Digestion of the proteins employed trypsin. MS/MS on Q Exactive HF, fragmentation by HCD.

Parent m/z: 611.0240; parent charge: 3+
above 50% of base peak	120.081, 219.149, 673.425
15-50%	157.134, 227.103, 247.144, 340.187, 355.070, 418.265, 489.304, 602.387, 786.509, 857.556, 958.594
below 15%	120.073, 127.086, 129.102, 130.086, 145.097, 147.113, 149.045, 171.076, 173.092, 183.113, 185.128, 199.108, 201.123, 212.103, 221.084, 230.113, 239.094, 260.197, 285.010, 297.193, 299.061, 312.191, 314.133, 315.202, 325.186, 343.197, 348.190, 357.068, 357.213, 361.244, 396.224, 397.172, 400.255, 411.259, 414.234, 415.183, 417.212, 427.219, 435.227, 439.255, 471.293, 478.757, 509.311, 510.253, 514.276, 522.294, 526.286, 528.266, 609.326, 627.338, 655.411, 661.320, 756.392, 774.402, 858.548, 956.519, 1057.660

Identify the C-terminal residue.
Lysine (K)

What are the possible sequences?
FVTSPEIVTALAIAGTLK
ID confidence: very high, 99%

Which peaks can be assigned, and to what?
120.081: imm. F | 129.102: y1-H2O+ | 130.086: y1-NH3+ | 145.097: internal TA-CO | 147.113: y1+ | 157.134: internal AL-CO | 173.092: internal TA | 185.128: internal AL | 199.108: internal PE-CO | 201.123: y4-NH3++ | 212.103: internal AGT-H2O | 219.149: a2+ | 227.103: internal PE | 230.113: internal AGT | 247.144: b2+ | 260.197: y2+ | 314.133: internal SPE | 340.187: internal PEI | 343.197: internal IAGT | 348.190: b3+ | 357.213: internal TALA | 361.244: y3+ | 400.255: y4-H2O+ | 415.183: internal TSPE | 417.212: b4-H2O+ | 418.265: y4+ | 427.219: internal SPEI | 435.227: b4+ | 439.255: internal PEIV | 471.293: y5-H2O+ | 489.304: y5+ | 602.387: y6+ | 655.411: y7-H2O+ | 661.320: b6+ | 673.425: y7+ | 756.392: b7-H2O+ | 774.402: b7+ | 786.509: y8+ | 958.594: y10+ | 1057.660: y11+

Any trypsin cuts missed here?
No missed cleavages.

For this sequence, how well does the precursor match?
Referenced to the computed m/z of 611.0240, the error is 0.0 ppm.

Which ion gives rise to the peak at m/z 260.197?
The annotation at m/z 260.197 is y2+, which stands for the last 2 residues (LK), charge 1+.